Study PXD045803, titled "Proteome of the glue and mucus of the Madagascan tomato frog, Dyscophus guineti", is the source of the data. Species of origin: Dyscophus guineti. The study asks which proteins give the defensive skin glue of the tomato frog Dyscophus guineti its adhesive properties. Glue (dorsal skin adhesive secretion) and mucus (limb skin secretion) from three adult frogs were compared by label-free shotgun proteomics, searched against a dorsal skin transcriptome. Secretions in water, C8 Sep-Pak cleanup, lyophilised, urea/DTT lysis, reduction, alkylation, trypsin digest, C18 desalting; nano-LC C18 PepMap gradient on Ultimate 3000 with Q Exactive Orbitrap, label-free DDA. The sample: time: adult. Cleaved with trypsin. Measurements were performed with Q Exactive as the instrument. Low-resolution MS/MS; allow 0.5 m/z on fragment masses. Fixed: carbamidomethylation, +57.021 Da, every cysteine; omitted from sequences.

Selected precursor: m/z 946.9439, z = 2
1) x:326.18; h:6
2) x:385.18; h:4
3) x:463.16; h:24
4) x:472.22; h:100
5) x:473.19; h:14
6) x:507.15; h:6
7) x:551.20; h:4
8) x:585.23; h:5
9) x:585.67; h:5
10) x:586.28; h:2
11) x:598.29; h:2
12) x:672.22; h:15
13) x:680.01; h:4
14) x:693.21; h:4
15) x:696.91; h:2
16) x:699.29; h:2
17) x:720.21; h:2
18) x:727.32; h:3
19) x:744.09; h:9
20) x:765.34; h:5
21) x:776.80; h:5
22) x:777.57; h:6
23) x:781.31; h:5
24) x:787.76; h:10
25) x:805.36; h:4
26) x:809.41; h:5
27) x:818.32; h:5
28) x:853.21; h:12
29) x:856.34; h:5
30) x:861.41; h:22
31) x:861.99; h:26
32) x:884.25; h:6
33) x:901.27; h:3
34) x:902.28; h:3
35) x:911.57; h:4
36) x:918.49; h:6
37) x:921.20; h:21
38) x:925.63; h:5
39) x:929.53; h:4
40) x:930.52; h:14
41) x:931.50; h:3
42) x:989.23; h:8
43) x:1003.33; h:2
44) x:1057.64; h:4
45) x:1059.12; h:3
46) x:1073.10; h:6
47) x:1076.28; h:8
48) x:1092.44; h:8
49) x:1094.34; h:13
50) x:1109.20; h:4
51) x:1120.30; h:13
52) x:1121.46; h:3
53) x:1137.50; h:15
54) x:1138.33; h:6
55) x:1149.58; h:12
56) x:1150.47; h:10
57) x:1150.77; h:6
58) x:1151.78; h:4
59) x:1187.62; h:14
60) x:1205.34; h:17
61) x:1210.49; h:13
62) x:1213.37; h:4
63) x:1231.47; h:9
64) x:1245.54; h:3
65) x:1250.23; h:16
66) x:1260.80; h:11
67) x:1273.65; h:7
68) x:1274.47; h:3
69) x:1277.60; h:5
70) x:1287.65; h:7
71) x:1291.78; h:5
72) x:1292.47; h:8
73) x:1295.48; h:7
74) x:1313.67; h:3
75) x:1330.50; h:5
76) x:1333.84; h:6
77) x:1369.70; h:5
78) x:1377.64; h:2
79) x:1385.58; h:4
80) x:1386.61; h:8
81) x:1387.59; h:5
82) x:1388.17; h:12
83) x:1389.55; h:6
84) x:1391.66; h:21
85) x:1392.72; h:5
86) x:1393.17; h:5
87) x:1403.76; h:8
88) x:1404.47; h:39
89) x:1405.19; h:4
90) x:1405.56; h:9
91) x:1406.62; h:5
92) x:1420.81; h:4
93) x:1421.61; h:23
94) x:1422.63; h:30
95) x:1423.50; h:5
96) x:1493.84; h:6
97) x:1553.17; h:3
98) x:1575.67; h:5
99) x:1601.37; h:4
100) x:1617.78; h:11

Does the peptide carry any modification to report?
No modifications to list.

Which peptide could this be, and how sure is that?
GNIGCNQGYEQSIPVEK (prob. 0.99)

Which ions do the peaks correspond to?
y4 472.22 | b13-NH3 1404.47 | b13 1421.61 | y15²⁺ 861.41 | y12 1391.66 | y4 isotope 473.19 | y10 1149.58 | b15 1617.78 | y10 isotope 1150.47 | y9 1092.44 | y16²⁺ 918.49 | y11 1277.60 | y5 585.23 | y12 isotope 1392.72 | y8 929.53 | y8-H2O 911.57 | b7-NH3 727.32 | b6-H2O 598.29

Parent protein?
PRIT domain-containing protein (A0AAU7BBB6), residues 2193 to 2209.

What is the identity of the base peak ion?
At m/z 472.22: y4, corresponding to the last 4 residues (PVEK), charge 1+.